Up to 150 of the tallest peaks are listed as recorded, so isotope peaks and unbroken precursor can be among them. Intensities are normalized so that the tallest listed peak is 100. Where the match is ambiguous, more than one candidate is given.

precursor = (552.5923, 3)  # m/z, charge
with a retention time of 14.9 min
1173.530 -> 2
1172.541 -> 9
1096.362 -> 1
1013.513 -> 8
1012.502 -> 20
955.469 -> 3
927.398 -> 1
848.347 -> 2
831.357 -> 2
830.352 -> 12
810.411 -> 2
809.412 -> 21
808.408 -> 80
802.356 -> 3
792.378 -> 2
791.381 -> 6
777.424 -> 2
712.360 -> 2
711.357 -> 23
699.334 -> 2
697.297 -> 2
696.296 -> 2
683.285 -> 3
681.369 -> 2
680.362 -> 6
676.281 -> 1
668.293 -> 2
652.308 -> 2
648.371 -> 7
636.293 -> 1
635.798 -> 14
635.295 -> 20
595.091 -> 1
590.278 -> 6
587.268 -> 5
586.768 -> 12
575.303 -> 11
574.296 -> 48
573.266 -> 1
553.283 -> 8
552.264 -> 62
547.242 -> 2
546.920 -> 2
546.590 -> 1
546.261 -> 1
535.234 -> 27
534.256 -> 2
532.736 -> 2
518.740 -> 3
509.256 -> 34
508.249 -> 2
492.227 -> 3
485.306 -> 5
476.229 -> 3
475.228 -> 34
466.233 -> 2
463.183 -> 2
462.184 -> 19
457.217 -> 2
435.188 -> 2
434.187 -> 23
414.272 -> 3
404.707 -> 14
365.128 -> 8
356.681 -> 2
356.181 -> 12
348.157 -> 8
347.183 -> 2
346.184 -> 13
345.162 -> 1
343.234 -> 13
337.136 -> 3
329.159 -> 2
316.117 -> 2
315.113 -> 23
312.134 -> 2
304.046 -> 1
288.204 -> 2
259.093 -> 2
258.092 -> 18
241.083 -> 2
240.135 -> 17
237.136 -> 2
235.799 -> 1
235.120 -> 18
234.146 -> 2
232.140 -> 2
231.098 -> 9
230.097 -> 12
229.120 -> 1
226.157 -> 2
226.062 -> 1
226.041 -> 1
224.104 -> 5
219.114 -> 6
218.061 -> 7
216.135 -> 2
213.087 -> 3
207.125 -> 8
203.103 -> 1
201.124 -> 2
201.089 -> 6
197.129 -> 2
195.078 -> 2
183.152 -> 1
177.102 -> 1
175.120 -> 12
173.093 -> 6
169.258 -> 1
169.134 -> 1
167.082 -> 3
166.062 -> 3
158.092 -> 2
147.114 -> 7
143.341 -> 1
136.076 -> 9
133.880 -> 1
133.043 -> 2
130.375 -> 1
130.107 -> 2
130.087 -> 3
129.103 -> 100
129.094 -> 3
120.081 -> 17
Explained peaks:
- 175.12: y1
- 232.14: y2
- 346.18: y3
- 475.23: y4
- 574.30: y5
- 711.36: y6
- 356.18: y6++
- 808.41: y7
- 404.71: y7++
- 955.47: y8
- 1012.50: y9
- 1172.54: y10
- 586.77: y10++
- 635.30: y11++
- 699.33: y12++
- 158.09: y1-NH3
- 329.16: y3-NH3
- 457.22: y4-H2O
- 791.38: y7-NH3
- 241.08: b2-H2O
- 466.23: b4-H2O
- 683.29: b6-H2O
- 830.35: b7-H2O
- 927.40: b8-H2O
- 532.74: b9-H2O++
- 201.12: internal VE-CO
- 207.13: internal PH-CO
- 218.06: internal C[Carbamidomethyl]G
- 226.16: internal KP
- 229.12: internal VE
- 230.10: internal PC[Carbamidomethyl]-CO
- 235.12: internal PH
- 237.14: internal HV
- 258.09: internal PC[Carbamidomethyl]
- 315.11: internal PC[Carbamidomethyl]G
- 365.13: internal C[Carbamidomethyl]GF
- 462.18: internal PC[Carbamidomethyl]GF
- 696.30: internal PC[Carbamidomethyl]GFPH
- 120.08: immonium F
- 133.04: immonium C(cam)
- 259.09: internal PC[Carbamidomethyl] iso1
- 316.12: internal PC[Carbamidomethyl]G iso1
- 356.68: y6++ iso1
- 463.18: internal PC[Carbamidomethyl]GF iso1
- 476.23: y4 iso1
- 575.30: y5 iso1
- 587.27: y10++ iso1
- 635.80: y11++ iso1
- 697.30: internal PC[Carbamidomethyl]GFPH iso1
- 712.36: y6 iso1
- 792.38: y7-NH3 iso1
- 809.41: y7 iso1
- 810.41: y7 iso2
- 831.36: b7-H2O iso1
- 1013.51: y9 iso1
Top candidate: EEKPC[Carbamidomethyl]GFPHVENGR
Certainty: confident, 99%
Formula: C70H106N22O23S | Calculated monoisotopic mass: 1654.7522 Da | Matched intensity: 55% | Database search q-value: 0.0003 | Organism: Homo sapiens | Observed mass: 1654.755 Da

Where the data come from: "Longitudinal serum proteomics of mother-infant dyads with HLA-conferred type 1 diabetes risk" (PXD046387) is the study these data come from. In terms of species, the sample is from Homo sapiens. The digest was prepared with trypsin. How were the spectra acquired? On Q Exactive HF, using HCD.